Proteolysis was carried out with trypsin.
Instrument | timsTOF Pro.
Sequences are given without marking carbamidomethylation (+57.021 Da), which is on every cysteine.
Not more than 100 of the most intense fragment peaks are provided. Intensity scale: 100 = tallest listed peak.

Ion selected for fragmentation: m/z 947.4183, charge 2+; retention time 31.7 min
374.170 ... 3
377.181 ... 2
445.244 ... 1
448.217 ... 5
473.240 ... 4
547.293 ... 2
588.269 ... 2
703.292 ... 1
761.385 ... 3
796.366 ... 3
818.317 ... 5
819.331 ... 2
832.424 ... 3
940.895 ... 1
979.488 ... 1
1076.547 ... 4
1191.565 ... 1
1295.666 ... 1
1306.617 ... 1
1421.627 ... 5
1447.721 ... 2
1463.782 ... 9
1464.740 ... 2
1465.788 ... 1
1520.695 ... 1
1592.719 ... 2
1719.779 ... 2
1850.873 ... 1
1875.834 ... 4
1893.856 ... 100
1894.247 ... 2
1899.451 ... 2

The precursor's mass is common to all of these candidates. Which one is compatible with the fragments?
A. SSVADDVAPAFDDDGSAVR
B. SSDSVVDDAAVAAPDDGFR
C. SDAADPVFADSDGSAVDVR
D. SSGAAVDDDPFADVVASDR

D
The number of matched b and y ions is 1 for A, 1 for B, 0 for C and 18 for D.

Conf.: high
Fragment matches: 374.170 = b5, 377.181 = y3, 445.244 = a6, 448.217 = y4, 473.240 = b6, 547.293 = y5, 588.269 = b7, 703.292 = b8, 761.385 = y7, 796.366 = y15^2, 818.317 = b9, 832.424 = y8, 979.488 = y9, 1076.547 = y10, 1191.565 = y11, 1306.617 = y12, 1421.627 = y13, 1520.695 = y14, 1719.779 = y17, 1893.856 = p